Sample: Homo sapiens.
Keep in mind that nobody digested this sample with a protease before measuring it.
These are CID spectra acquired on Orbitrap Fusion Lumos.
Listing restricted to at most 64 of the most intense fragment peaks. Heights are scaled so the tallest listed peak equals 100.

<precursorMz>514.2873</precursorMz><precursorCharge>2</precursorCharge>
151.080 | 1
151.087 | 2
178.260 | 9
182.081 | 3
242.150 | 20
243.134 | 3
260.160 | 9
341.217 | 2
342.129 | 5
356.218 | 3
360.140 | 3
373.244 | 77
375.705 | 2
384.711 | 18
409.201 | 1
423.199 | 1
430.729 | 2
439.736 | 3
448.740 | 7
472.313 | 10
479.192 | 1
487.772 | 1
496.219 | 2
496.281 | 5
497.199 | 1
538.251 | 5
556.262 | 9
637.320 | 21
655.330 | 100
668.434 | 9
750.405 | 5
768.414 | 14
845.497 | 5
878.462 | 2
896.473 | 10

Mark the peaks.
mz,ion
260.160,y2 +QL
373.244,y3 +L
472.313,y4 +V
668.434,y6 +PV
360.140,b3 +EET
556.262,b5 +PV
655.330,b6 +V
768.414,b7 +L
896.473,b8 +Q
242.150,y2-H2O
243.134,y2-NH3
356.218,y3-NH3
342.129,b3-H2O
538.251,b5-H2O
637.320,b6-H2O
750.405,b7-H2O
878.462,b8-H2O
341.217,int. VLQ

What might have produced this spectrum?
EETPVVLQL
Chance of being right: 0.99
Close rivals: none in contention

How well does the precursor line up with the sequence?
The mass error is +0.3 ppm, as the calculated m/z is 514.2871.